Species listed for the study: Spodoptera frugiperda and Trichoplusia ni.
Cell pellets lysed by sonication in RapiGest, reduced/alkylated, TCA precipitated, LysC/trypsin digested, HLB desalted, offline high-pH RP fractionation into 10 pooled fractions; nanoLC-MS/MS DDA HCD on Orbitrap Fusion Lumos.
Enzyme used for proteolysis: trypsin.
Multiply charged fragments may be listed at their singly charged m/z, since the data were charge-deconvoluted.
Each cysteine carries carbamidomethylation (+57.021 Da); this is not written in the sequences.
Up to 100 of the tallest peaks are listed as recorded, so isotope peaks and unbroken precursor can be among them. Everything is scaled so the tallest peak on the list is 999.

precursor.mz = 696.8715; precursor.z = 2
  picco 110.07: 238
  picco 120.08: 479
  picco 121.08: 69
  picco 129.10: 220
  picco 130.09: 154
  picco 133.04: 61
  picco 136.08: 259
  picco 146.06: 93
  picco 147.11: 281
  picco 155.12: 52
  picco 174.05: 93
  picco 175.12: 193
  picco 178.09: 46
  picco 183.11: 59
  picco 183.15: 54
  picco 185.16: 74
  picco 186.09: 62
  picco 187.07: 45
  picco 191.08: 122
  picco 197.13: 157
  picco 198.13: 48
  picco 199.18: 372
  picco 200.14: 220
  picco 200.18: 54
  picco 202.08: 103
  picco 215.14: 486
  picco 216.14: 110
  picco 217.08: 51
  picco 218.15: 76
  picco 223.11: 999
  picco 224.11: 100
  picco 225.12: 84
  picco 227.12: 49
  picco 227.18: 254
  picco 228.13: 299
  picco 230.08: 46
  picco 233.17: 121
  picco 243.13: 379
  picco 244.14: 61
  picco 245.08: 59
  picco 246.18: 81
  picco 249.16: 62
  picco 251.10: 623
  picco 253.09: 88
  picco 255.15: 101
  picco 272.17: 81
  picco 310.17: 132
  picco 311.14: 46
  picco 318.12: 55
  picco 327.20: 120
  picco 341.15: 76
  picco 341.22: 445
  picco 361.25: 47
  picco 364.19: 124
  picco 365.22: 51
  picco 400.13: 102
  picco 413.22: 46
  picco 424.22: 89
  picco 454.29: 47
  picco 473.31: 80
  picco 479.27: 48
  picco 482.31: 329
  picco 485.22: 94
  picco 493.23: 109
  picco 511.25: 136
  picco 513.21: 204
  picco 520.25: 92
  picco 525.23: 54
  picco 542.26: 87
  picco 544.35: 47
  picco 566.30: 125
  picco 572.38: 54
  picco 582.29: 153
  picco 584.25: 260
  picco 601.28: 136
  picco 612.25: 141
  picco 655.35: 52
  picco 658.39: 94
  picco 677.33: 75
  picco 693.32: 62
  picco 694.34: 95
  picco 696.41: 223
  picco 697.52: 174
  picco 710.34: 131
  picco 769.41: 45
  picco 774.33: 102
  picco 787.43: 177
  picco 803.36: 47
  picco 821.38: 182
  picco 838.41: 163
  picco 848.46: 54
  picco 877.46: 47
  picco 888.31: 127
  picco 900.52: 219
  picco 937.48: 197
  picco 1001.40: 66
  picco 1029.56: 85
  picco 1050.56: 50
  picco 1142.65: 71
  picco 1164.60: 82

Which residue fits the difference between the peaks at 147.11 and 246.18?
Peak-to-peak difference 99.07; matches valine (V), residue mass 99.07.

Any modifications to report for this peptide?
Modifications to report: none.

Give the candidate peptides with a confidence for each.
SYLEIENANIVK, 99%

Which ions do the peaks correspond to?
129.10 -> y1-H2O, 130.09 -> y1-NH3, 136.08 -> Imm-Y, 147.11 -> y1, 223.11 -> a2, 224.11 -> a2 13C, 246.18 -> y2, 251.10 -> b2, 327.20 -> NIV internal, 364.19 -> b3, 413.22 -> NANI internal, 473.31 -> y4, 493.23 -> b4, 544.35 -> y5, 658.39 -> y6, 787.43 -> y7, 900.52 -> y8, 1029.56 -> y9, 1142.65 -> y10

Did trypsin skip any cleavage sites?
Count: 0.

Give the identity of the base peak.
For m/z 223.11, the assignment is a2: the first 2 residues (SY), charge 1+, minus CO.

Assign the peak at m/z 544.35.
Assignment for m/z 544.35: y5, i.e. the last 5 residues (ANIVK), charge 1+.

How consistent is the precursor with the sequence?
The error is -0.9 ppm, given a calculated m/z of 696.8721.